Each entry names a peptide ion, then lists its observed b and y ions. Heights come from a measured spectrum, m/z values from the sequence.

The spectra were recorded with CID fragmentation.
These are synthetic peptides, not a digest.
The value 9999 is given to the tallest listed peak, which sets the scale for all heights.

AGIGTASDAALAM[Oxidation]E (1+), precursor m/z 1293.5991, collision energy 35
	'479.217' '1053' [y4]
	'550.254' '1228' [y5]
	'558.288' '175' [b7]
	'621.291' '1228' [y6]
	'673.315' '1930' [b8]
	'736.318' '877' [y7]
	'744.352' '2456' [b9]
	'815.389' '7192' [b10]
	'823.350' '2807' [y8]
	'894.387' '1053' [y9]
	'928.473' '9999' [b11]
	'995.435' '526' [y10]
	'999.511' '9647' [b12]
	'1052.456' '2632' [y11]
	'1146.546' '9296' [b13]
	'1165.541' '1228' [y12]
	'1222.562' '351' [y13]

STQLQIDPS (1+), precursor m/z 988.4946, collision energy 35
	'317.146' '200' [b3]
	'430.230' '900' [b4]
	'558.288' '2099' [b5]
	'559.272' '500' [y5]
	'671.372' '5400' [b6]
	'672.356' '700' [y6]
	'786.399' '9999' [b7]
	'800.415' '300' [y7]
	'883.452' '300' [b8]

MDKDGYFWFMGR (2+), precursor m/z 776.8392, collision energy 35
	'232.140' '300' [y2]
	'247.075' '100' [b2]
	'355.644' '100' [b6²⁺]
	'363.181' '1200' [y3]
	'375.170' '700' [b3]
	'422.202' '200' [y6²⁺]
	'429.179' '500' [b7²⁺]
	'490.197' '3200' [b4]
	'503.734' '100' [y7²⁺]
	'510.249' '3501' [y4]
	'522.218' '300' [b8²⁺]
	'547.218' '500' [b5]
	'589.758' '900' [y9²⁺]
	'653.805' '9999' [y10²⁺]
	'661.273' '1000' [b10²⁺]
	'689.783' '300' [b11²⁺]
	'696.329' '5400' [y5]
	'710.281' '3701' [b6]
	'711.319' '3798' [y11²⁺]
	'843.397' '9101' [y6]
	'857.350' '2600' [b7]
	'1006.460' '2500' [y7]
	'1043.429' '2199' [b8]
	'1063.482' '8100' [y8]
	'1178.509' '8300' [y9]
	'1190.498' '1000' [b9]
	'1306.604' '200' [y10]
	'1321.538' '1400' [b10]
	'1378.559' '500' [b11]
	'1421.631' '300' [y11]

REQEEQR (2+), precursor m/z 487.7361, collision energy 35
	'175.119' '1200' [y1]
	'286.151' '1300' [b2]
	'303.178' '7997' [y2]
	'336.651' '200' [b5²⁺]
	'409.686' '7299' [y6²⁺]
	'414.210' '1200' [b3]
	'432.220' '1500' [y3]
	'543.252' '1700' [b4]
	'561.263' '200' [y4]
	'672.295' '9999' [b5]
	'800.353' '500' [b6]
	'818.364' '1200' [y6]

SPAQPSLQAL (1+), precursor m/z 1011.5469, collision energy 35
	'331.198' '100' [y3]
	'384.188' '600' [b4]
	'444.282' '100' [y4]
	'481.241' '200' [b5]
	'568.273' '300' [b6]
	'628.366' '9999' [y6]
	'681.357' '1999' [b7]
	'756.425' '1200' [y7]
	'809.415' '3401' [b8]
	'827.462' '500' [y8]
	'880.452' '3999' [b9]
	'924.515' '200' [y9]

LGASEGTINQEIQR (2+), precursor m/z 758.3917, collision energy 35
	'303.178' '1400' [y2]
	'329.182' '200' [b4]
	'416.262' '1500' [y3]
	'458.225' '700' [b5]
	'515.246' '300' [b6]
	'529.783' '300' [y9²⁺]
	'545.304' '3000' [y4]
	'594.304' '300' [y10²⁺]
	'616.294' '500' [b7]
	'637.820' '2900' [y11²⁺]
	'673.363' '2900' [y5]
	'701.850' '600' [y13²⁺]
	'729.378' '1400' [b8]
	'787.406' '9999' [y6]
	'843.421' '600' [b9]
	'900.490' '4099' [y7]
	'971.479' '700' [b10]
	'1001.537' '1999' [y8]
	'1058.559' '7997' [y9]
	'1100.522' '800' [b11]
	'1187.601' '1700' [y10]
	'1213.606' '1000' [b12]
	'1274.634' '300' [y11]
	'1341.664' '900' [b13]

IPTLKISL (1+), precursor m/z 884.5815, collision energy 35
	'312.192' '600' [b3]
	'425.276' '1000' [b4]
	'460.313' '900' [y4]
	'553.371' '5097' [b5]
	'573.397' '1000' [y5]
	'666.455' '9999' [b6]
	'674.445' '300' [y6]
	'753.487' '5800' [b7]
	'771.497' '1400' [y7]

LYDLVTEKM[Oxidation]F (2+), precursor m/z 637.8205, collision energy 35
	'277.155' '2084' [b2]
	'313.122' '1666' [y2]
	'336.157' '417' [y5²⁺]
	'385.691' '417' [y6²⁺]
	'392.182' '5000' [b3]
	'441.217' '2084' [y3]
	'442.233' '1250' [y7²⁺]
	'481.763' '833' [b8²⁺]
	'499.747' '1666' [y8²⁺]
	'505.266' '3750' [b4]
	'555.281' '7499' [b9²⁺]
	'570.259' '4582' [y4]
	'581.278' '5414' [y9²⁺]
	'604.334' '5414' [b5]
	'671.307' '9999' [y5]
	'705.382' '1666' [b6]
	'770.375' '3750' [y6]
	'834.424' '1666' [b7]
	'883.459' '1666' [y7]
	'962.519' '3332' [b8]
	'998.486' '5414' [y8]
	'1109.555' '2084' [b9]

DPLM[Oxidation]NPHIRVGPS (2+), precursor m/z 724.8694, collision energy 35
	'326.171' '300' [b3]
	'359.193' '200' [y4]
	'383.222' '100' [y7²⁺]
	'473.206' '600' [b4]
	'488.770' '200' [y9²⁺]
	'515.294' '2700' [y5]
	'545.777' '700' [b9²⁺]
	'562.287' '1000' [y10²⁺]
	'587.249' '800' [b5]
	'595.311' '900' [b10²⁺]
	'618.830' '1000' [y11²⁺]
	'623.822' '700' [b11²⁺]
	'628.378' '900' [y6]
	'667.356' '9999' [y12²⁺]
	'672.348' '2700' [b12²⁺]
	'684.302' '800' [b6]
	'765.437' '400' [y7]
	'821.361' '400' [b7]
	'862.489' '2199' [y8]
	'934.445' '1500' [b8]
	'976.532' '1400' [y9]
	'1090.546' '400' [b9]
	'1123.568' '400' [y10]
	'1189.615' '200' [b10]
	'1246.636' '300' [b11]

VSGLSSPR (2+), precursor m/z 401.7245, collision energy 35
	'175.119' '2199' [y1]
	'187.108' '3601' [b2]
	'244.129' '900' [b3]
	'272.172' '900' [y2]
	'308.674' '200' [y6²⁺]
	'352.190' '600' [y7²⁺]
	'357.213' '3899' [b4]
	'359.204' '2600' [y3]
	'444.245' '700' [b5]
	'446.236' '9398' [y4]
	'531.277' '300' [b6]
	'559.320' '1100' [y5]
	'616.341' '9999' [y6]
	'628.330' '200' [b7]
	'703.373' '2600' [y7]

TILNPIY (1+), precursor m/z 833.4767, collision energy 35
	'295.165' '400' [y2]
	'328.223' '300' [b3]
	'392.218' '9999' [y3]
	'442.266' '3601' [b4]
	'506.261' '3798' [y4]
	'539.319' '1500' [b5]
	'619.345' '2300' [y5]
	'652.403' '7900' [b6]

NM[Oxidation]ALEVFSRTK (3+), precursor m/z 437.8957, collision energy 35
	'262.086' '1794' [b2]
	'319.685' '641' [y5²⁺]
	'333.123' '256' [b3]
	'369.219' '1538' [y6²⁺]
	'404.262' '128' [y3]
	'490.282' '4870' [y8²⁺]
	'491.294' '2949' [y4]
	'525.801' '9999' [y9²⁺]
	'575.249' '641' [b5]
	'599.318' '2435' [y10²⁺]
	'638.362' '641' [y5]
	'674.318' '256' [b6]

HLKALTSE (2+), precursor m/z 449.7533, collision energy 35
	'148.060' '1887' [y1]
	'235.092' '6415' [y2]
	'251.150' '8300' [b2]
	'332.711' '944' [b6²⁺]
	'336.140' '1887' [y3]
	'376.227' '3584' [b7²⁺]
	'379.245' '566' [b3]
	'450.282' '377' [b4]
	'520.261' '377' [y5]
	'563.366' '4340' [b5]
	'648.356' '9999' [y6]
	'664.414' '5283' [b6]
	'751.446' '1698' [b7]
	'761.440' '6601' [y7]